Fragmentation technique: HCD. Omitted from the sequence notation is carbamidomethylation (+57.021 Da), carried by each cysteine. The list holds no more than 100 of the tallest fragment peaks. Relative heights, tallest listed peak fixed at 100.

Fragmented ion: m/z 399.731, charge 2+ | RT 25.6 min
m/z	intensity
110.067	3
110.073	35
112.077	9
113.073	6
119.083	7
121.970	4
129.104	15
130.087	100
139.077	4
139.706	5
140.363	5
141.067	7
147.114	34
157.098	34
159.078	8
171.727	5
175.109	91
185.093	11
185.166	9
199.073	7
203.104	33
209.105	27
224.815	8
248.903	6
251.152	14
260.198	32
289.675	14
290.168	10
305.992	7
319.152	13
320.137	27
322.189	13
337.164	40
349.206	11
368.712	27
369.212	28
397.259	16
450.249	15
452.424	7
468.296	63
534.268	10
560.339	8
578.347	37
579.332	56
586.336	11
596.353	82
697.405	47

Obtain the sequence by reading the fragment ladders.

The neutral mass of the precursor (m/z 399.731, 2+) is 797.447 Da.

y-ion series, C-terminus onward, starting at 19.018 (water plus a proton):
y1 147.114: +128.096 = K
y2 260.198: +113.084 = L/I
y3 397.259: +137.061 = H
y4 468.296: +71.037 = A
y5 596.353: +128.057 = Q
y6 697.405: +101.052 = T
Last y ion to whole peptide (MH+): 101.05 = T

The match is the peptide TTQAHLK. Its calculated mass is 797.440 Da. The steps do not tell L from I, so the letters chosen there are not shown by the ladders.

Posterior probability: 99%
Labelled peaks: y1 = 147.11, y2 = 260.20, y3 = 397.26, y4 = 468.30, y5 = 596.35, y6 = 697.41, y6^2+ = 349.21, b2 = 203.10, y1-18 = 129.10, y1-17 = 130.09, y5-17 = 579.33, y5-17^2+ = 290.17, b2-18 = 185.09, a2 = 175.11, AH internal = 209.11, HL internal = 251.15, AHL internal = 322.19, QAH internal = 337.16, QAHL internal = 450.25, immonium H = 110.07